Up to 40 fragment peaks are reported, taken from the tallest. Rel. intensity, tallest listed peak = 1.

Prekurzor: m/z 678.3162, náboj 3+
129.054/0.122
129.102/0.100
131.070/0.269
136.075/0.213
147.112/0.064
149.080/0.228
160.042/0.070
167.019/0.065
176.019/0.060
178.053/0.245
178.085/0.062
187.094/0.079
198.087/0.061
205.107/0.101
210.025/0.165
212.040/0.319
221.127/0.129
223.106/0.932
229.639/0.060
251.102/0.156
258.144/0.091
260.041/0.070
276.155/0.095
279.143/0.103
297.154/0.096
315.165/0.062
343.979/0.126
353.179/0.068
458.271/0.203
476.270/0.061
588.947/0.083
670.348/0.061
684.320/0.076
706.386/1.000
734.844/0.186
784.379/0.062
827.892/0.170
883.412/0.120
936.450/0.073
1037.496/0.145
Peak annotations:
* 147.112 = y1+
* 276.155 = y2+
* 476.270 = y4+
* 670.348 = y6+
* 936.450 = y8+
* 1037.496 = y9+
* 684.320 = y12++
* 734.844 = y13++
* 784.379 = y14++
* 827.892 = y15++
* 251.102 = b2+
* 129.102 = y1-H2O+
* 258.144 = y2-H2O+
* 883.412 = y16-NH3++
* 223.106 = a2+
* 297.154 = QSV-H2O internal
* 315.165 = QSV internal
* 136.075 = Imm-Y
Hits:
1. SYQSVTCQVTHEGHTVEK (prob. 0.99)
Molecular formula: C85H133N25O31S
Calculated mass: 2031.9320 Da
Mass error: -2.6 ppm
Explained intensity: 43%
Order taken from the database: S1-Y2, C7-V9, H11-E12, G13-H14, T15-V16

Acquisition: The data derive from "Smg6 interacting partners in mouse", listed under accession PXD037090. Derived from Mus musculus. Conditions of this sample: material: testis lysate; treatment: immunoprecipitation with anti-SMG6. Proteolysis was carried out with trypsin. How were the spectra acquired? On LTQ Orbitrap Elite, using HCD.